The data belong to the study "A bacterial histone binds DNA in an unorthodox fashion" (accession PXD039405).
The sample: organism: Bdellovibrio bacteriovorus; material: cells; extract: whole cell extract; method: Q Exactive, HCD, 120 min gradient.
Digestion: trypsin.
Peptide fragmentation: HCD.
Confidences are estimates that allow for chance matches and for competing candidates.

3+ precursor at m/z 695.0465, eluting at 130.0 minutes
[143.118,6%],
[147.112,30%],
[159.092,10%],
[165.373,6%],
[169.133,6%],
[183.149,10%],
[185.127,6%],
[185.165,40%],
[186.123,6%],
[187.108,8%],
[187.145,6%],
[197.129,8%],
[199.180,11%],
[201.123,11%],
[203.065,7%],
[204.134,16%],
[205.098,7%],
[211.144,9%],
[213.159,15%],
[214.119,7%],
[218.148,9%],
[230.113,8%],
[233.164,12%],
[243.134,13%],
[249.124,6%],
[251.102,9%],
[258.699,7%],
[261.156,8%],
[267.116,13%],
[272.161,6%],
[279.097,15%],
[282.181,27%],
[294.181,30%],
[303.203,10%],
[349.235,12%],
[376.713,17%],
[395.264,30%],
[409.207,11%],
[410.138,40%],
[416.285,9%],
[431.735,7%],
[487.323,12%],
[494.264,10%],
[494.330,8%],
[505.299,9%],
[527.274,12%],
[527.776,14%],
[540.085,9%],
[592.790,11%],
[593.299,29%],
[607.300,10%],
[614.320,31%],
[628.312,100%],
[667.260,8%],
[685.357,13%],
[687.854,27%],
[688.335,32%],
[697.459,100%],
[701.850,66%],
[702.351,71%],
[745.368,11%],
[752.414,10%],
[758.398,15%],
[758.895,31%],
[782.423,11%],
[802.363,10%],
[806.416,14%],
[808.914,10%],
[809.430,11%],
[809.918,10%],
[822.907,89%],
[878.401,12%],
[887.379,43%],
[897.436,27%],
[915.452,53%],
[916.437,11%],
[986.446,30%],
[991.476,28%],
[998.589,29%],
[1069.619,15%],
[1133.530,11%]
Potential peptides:
- VLSGTDDLNVASDVPLALVGK (99%)
Molecular formula: C91H155N23O32
Calculated mass: 2082.1208 Da
Precursor error: -1.5 ppm
Backbone bonds with an ion: 9 of 20
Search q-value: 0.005
Order not shown by the fragments: V1-L2, S3-V10, S12-V14, P15-L16
Assigned peaks: 147.112 -> y1, 185.165 -> a2, 186.123 -> y2-H2O, 187.108 -> y2-NH3, 204.134 -> y2, 213.159 -> b2, 282.181 -> b3-H2O, 303.203 -> y3, 349.235 -> y7²⁺, 395.264 -> internal PLAL, 416.285 -> y4, 487.323 -> y5, 494.330 -> internal PLALV, 697.459 -> y7, 897.436 -> b9-H2O, 998.589 -> y10, 1069.619 -> y11